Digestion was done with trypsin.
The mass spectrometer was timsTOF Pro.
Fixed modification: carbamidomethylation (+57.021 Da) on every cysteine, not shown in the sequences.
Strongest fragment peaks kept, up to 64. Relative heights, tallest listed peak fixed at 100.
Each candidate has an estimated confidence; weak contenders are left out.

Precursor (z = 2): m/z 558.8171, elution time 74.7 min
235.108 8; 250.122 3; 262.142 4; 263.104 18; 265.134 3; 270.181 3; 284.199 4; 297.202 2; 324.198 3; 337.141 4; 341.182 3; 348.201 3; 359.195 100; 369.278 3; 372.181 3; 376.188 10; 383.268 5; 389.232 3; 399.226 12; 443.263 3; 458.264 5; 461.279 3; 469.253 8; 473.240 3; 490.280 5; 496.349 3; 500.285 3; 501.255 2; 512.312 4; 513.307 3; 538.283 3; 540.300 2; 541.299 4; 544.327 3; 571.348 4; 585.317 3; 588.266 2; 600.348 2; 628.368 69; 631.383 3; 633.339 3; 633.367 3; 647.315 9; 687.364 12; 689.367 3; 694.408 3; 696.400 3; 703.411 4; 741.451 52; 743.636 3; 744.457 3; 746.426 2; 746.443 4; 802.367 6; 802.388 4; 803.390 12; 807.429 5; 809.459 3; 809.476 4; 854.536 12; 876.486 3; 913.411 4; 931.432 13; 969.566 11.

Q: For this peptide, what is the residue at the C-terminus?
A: Residue: lysine (K).

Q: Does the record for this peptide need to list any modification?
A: No, none to report.

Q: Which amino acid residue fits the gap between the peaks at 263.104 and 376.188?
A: The residue matching the gap of 113.084 is leucine or isoleucine (L/I), residue mass 113.084.

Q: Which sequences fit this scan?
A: FDIIGLVPDK
Reliability: high

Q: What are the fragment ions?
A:
mz,ion
262.14,y2
359.20,y3
458.26,y4
571.35,y5
628.37,y6
741.45,y7
854.54,y8
969.57,y9
263.10,b2
376.19,b3
341.18,y3-H2O
235.11,a2
270.18,internal GLV
284.20,internal IIG
383.27,internal IGLV
399.23,internal DIIG

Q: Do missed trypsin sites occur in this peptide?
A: No.

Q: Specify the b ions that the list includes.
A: b2 and b3.

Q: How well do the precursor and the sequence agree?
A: The deviation from the calculated m/z of 558.8186 is -2.7 ppm.